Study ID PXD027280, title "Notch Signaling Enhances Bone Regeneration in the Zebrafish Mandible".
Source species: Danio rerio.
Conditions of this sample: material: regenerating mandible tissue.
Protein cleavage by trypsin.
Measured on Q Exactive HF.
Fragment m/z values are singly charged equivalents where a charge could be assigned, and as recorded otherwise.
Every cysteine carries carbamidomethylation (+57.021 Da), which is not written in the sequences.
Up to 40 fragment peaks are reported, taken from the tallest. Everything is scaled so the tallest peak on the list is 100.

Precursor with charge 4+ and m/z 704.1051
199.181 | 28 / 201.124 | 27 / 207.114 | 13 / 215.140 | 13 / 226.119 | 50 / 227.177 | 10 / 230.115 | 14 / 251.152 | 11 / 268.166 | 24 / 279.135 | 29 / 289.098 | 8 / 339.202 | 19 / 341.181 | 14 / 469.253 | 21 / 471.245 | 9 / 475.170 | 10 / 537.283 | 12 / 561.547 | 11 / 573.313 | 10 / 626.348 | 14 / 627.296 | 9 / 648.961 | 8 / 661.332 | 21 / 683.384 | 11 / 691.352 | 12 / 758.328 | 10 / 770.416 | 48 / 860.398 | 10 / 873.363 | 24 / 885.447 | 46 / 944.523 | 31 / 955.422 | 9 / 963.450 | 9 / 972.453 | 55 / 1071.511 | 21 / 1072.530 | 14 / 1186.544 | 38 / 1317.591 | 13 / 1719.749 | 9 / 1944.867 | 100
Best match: ASSILLTAIPQICQMDWDSTINAHK
Match probability: 90%
Calculated mass: 2812.3888 Da
Error: +0.9 ppm
Share of listed intensity explained: 37%
Bonds covered: 8 of 24
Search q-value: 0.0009
Taxon: Danio rerio
Measured neutral mass: 2812.391 Da
Order not fixed by the main ion series: A1-I9, P10-Q14, T20-I21, N22-K25
Marked peaks:
339.20: IPQ internal
341.18: b4-H2O
469.25: y4
627.30: PQICQ internal
683.38: y6
758.33: PQICQM internal
770.42: y7
885.45: y8
963.45: y16-H2O^2
972.45: y16^2
1071.51: y9
1186.54: y10
1317.59: y11